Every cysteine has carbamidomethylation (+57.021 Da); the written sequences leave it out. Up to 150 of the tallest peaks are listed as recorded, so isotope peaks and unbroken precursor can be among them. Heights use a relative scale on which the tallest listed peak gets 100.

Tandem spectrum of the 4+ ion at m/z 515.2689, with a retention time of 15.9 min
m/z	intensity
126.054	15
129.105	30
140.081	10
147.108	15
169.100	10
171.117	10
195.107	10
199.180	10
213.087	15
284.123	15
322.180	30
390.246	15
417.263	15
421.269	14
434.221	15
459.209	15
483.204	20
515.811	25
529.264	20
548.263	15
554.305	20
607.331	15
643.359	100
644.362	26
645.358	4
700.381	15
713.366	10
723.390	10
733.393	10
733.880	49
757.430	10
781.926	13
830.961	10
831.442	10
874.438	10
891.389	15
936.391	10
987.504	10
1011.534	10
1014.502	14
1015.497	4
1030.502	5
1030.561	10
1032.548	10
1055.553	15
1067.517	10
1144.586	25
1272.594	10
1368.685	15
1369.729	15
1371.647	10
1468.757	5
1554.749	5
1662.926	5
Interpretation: ETAPPPPPKEEELPENKR
Confidence in the match: very likely
Modified residues: none
Chemical formula: C90H144N24O31
Monoisotopic mass: 2057.0429 Da
Mass error: +1.7 ppm
Bond coverage: 6 of 17
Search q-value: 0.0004
Ions assigned:
m/z 213.087: b2-18
m/z 284.123: b3-18
m/z 322.180: y5(2+)
m/z 417.263: y3
m/z 529.264: y4-17
m/z 643.359: y5
m/z 644.362: y5 isotope
m/z 733.393: y12(2+)
m/z 781.926: y13(2+)
m/z 1014.502: y8
m/z 1015.497: y8 isotope
m/z 1368.685: y11

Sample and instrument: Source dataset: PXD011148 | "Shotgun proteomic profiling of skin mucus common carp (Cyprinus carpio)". Sample origin: Cyprinus carpio. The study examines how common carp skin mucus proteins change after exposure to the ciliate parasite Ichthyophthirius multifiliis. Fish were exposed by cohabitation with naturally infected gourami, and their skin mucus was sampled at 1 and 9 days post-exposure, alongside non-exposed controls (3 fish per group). The digest was prepared with trypsin. Instrument = TripleTOF 5600.